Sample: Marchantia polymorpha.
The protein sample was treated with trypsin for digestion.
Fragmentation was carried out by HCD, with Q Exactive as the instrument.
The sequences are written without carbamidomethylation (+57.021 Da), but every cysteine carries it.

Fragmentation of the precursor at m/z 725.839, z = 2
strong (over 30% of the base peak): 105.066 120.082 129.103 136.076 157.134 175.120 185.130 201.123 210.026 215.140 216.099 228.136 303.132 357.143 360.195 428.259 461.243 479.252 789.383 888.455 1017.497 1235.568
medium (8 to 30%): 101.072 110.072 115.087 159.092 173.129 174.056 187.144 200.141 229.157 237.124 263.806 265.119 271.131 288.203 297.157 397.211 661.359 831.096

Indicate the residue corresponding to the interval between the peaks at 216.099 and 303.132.
They sit 87.033 apart, and that matches serine (S) (residue mass 87.032).

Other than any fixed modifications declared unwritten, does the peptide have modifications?
The answer is no.

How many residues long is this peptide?
A total of 13 residues.

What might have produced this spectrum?
SQSMEVETMPGVR, probability 0.99

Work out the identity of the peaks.
| m/z | ion |
|---|---|
| 101.072 | imm. Q |
| 175.120 | y_1 |
| 216.099 | b_2 |
| 303.132 | b_3 |
| 428.259 | y_4 |
| 789.383 | y_7 |
| 888.455 | y_8 |
| 1017.497 | y_9 |
| 1235.568 | y_11 |

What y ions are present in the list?
y1, y4, y7, y8, y9 and y11.

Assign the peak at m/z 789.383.
Ion: y_7. m/z: 789.383. Corresponds to the last 7 residues (ETMPGVR), charge 1+.

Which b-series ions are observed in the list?
b2 and b3.

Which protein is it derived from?
histidinol dehydrogenase (AXG93_1175s1450, A0A176VQ93), residues 320 to 332 (not unique: other genes encoding it, 1).